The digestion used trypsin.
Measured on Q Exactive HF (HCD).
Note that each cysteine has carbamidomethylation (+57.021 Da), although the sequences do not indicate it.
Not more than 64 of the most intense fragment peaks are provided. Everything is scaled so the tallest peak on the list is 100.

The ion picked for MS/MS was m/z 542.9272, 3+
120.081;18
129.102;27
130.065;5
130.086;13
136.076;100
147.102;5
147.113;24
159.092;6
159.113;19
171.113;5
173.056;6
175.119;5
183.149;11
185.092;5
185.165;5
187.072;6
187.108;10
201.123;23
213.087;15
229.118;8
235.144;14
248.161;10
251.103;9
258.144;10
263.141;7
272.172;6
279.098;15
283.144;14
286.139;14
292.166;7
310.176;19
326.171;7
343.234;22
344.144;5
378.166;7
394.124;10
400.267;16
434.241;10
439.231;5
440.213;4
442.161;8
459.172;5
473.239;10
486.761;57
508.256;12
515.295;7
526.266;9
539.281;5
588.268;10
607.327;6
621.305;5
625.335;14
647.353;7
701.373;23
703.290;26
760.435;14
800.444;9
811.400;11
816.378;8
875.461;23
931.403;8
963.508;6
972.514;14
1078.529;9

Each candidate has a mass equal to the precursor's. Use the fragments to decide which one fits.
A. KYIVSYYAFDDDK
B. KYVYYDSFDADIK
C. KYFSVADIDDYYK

Result: C, KYFSVADIDDYYK.

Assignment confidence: almost certain
Identified fragments:
120.081 → F immonium
129.102 → y1-H2O
130.086 → y1-NH3
136.076 → Y immonium
147.113 → y1
258.144 → int SVA
292.166 → b2
310.176 → y2
344.144 → int DID
394.124 → int DDY
439.231 → b3
442.161 → int DYY
459.172 → int DIDD
473.239 → y3
508.256 → b4-H2O
526.266 → b4
588.268 → y4
607.327 → b5-H2O
625.335 → b5
703.290 → y5
811.400 → b7
816.378 → y6
931.403 → y7
Likely also present: DGLVYDYVWDKPR (3+), giving b2 173.056, y1 175.119, y2 272.172, b3 286.139, y3 400.267, y4 515.295, y5 701.373, y6 800.444, y7 963.508, y8 1078.529